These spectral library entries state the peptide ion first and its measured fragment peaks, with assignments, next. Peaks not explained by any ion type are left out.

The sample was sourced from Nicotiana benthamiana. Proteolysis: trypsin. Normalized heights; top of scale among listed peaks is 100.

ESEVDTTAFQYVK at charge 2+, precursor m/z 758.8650
#1 (328.11, 27) [b_3-H2O]
#2 (346.12, 19) [b_3]
#3 (445.19, 23) [b_4]
#4 (537.30, 27) [y_4]
#5 (661.26, 48) [b_6]
#6 (684.37, 27) [y_5]
#7 (755.42, 19) [y_6]
#8 (856.46, 100) [y_7]
#9 (957.51, 33) [y_8]
#10 (1072.54, 56) [y_9]
#11 (1171.59, 18) [y_10]
ID confidence: 99%

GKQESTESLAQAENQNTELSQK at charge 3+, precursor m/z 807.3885
#1 (362.20, 100) [y_3]
#2 (475.28, 40) [y_4]
#3 (516.25, 14) [b_10(2+)]
#4 (631.31, 15) [b_6]
#5 (671.81, 23) [b_13-NH3(2+)]
#6 (695.34, 16) [y_12(2+)]
#7 (705.38, 53) [y_6]
#8 (737.35, 17) [b_14(2+)]
#9 (801.37, 19) [b_15(2+)]
#10 (819.42, 62) [y_7]
#11 (847.37, 21) [b_8]
#12 (947.47, 63) [y_8]
#13 (960.46, 57) [b_9]
#14 (973.43, 17) [b_18(2+)]
#15 (1029.98, 17) [b_19(2+)]
#16 (1061.52, 67) [y_9]
#17 (1137.53, 17) [b_21(2+)]
#18 (1141.56, 41) [b_11-H2O]
#19 (1190.57, 32) [y_10]
#20 (1230.60, 85) [b_12]
#21 (1244.57, 17) [y_11-NH3]
#22 (1261.59, 18) [y_11]
ID confidence: 99%

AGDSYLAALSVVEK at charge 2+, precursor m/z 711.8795
#1 (244.09, 6) [b_3]
#2 (465.29, 7) [y_9(2+)]
#3 (476.18, 8) [b_5-H2O]
#4 (494.19, 9) [b_5]
#5 (561.32, 26) [y_5]
#6 (607.26, 14) [b_6]
#7 (674.41, 22) [y_6]
#8 (745.44, 27) [y_7]
#9 (816.48, 100) [y_8]
#10 (929.56, 50) [y_9]
#11 (1092.64, 11) [y_10]
ID confidence: 99%